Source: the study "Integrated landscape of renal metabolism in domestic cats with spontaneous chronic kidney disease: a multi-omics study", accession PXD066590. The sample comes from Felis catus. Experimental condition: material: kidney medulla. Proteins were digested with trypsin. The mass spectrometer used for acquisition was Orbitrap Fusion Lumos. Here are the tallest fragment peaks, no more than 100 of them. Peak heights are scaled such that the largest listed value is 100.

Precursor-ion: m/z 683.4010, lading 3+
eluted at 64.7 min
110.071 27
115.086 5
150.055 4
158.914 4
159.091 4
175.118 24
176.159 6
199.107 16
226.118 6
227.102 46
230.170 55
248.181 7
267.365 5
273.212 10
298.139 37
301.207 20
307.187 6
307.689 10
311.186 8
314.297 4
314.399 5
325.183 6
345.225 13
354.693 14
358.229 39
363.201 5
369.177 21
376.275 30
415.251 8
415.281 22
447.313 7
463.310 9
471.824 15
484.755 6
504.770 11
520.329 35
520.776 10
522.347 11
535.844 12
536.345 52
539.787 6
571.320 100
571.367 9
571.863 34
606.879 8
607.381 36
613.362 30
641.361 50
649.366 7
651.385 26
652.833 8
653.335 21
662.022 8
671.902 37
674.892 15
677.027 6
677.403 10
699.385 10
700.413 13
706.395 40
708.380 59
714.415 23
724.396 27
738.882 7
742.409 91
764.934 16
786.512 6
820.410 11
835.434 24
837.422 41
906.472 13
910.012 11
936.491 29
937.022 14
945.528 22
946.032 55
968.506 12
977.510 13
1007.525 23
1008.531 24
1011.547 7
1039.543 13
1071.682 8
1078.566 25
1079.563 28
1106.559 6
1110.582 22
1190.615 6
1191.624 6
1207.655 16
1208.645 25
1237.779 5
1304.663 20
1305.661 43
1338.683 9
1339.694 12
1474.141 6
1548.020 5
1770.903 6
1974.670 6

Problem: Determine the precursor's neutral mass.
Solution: 2047.181 Da, from (m/z − 1.00728) × 3.

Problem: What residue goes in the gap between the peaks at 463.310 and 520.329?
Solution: For a gap of 57.019, the match is glycine (G), with residue mass 57.021.

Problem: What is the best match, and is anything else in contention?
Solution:
- [TMT6plex]-LK[TMT6plex]ELEAAEGEGSK[TMT6plex]: confident, 99%

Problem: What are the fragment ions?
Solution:
230.170: intact tag
376.275: y1+
415.281: b3++
463.310: y2+
471.824: b4++
520.329: y3+
536.345: b5++
571.863: b6++
607.381: b7++
649.366: y4+
671.902: b8++
677.403: p-H2O+++
700.413: b9++
706.395: y5+
764.934: b10++
835.434: y6+
906.472: y7+
977.510: y8+
1071.682: b5+
1106.559: y9+